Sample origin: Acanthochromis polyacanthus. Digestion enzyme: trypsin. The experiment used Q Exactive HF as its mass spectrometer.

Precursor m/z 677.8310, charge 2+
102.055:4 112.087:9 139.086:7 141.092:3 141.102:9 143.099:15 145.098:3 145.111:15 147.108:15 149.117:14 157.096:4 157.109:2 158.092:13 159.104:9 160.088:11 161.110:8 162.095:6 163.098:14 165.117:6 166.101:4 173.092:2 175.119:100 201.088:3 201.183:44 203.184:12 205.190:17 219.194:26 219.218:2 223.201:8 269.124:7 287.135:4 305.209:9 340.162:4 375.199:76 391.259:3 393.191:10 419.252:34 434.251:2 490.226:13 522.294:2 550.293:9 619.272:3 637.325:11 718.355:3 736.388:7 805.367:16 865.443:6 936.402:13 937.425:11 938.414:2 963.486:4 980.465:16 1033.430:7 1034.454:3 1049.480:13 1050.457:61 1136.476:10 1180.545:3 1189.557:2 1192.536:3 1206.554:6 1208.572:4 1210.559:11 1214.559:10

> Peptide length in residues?
The peptide is 9 residues long.

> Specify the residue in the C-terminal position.
R, that is, arginine.

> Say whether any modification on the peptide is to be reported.
Yes. Present: an iTRAQ 8-plex tag on the N-terminus.

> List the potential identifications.
1. (itraq8)-NMSVEDAER: 0.99

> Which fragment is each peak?
m/z 102.055: immonium E
m/z 112.087: immonium R-NH3
m/z 157.109: y1-H2O+
m/z 158.092: y1-NH3+
m/z 173.092: internal AE-CO
m/z 175.119: y1+
m/z 201.088: internal AE
m/z 287.135: y2-NH3+
m/z 375.199: y3+
m/z 391.259: a1+
m/z 419.252: b1+
m/z 490.226: y4+
m/z 522.294: a2+
m/z 550.293: b2+
m/z 619.272: y5+
m/z 637.325: b3+
m/z 736.388: b4+
m/z 805.367: y7+
m/z 865.443: b5+
m/z 936.402: y8+
m/z 980.465: b6+
m/z 1180.545: b8+

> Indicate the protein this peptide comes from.
Catalase (A0A3Q1GE11), residues 244 to 252 (other genes whose proteins hold it: 1).

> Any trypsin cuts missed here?
No.

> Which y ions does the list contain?
y1, y3, y4, y5, y7 and y8.

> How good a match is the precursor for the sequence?
Compared with the calculated m/z (677.8323), the error amounts to -2.0 ppm.